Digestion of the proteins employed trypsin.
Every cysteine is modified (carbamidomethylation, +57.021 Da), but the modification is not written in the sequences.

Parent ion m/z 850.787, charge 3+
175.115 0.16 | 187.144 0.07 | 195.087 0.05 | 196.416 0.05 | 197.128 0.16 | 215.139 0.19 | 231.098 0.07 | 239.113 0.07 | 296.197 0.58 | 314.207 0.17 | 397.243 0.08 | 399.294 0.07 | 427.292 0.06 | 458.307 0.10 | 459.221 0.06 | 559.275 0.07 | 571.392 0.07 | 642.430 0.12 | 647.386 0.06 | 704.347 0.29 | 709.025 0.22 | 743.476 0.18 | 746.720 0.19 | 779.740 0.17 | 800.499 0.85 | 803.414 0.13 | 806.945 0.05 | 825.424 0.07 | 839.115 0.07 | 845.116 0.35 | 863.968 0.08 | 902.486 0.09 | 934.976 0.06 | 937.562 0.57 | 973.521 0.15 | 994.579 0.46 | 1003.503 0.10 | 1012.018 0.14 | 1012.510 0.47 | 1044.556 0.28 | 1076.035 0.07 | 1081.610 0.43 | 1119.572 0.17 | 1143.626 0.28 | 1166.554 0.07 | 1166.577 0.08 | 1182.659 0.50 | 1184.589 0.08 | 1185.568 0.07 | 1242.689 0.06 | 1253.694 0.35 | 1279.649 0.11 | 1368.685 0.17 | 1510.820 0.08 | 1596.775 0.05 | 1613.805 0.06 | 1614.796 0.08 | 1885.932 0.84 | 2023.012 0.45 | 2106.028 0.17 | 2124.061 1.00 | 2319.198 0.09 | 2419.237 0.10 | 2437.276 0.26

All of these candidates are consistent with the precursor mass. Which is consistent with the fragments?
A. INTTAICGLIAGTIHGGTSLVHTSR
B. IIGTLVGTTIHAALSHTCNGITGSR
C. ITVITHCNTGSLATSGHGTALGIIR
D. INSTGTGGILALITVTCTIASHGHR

Candidate C. How many b and y ions does each candidate match? 1 for A, 1 for B, 21 for C and 1 for D.

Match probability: 99%
Ion assignments:
187.144	a2
195.087	GH internal
197.128	b2-H2O
215.139	b2
239.113	TH internal
296.197	b3-H2O
314.207	b3
399.294	a4
427.292	b4
458.307	y4
571.392	y5
642.430	y6
647.386	b6-H2O
743.476	y7
800.499	y8
825.424	b7
845.116	prec-NH3^3
934.976	y19-NH3^2
937.562	y9
994.579	y10
1003.503	y20-NH3^2
1012.018	y20^2
1081.610	y11
1166.554	b11-H2O
1182.659	y12
1253.694	y13
1279.649	b12-H2O
1368.685	b13
1510.820	y16
1596.775	b16-NH3
1613.805	b16
1614.796	b16+i
2023.012	y20
2124.061	y21
2319.198	y23-NH3
2419.237	y24-H2O
2437.276	y24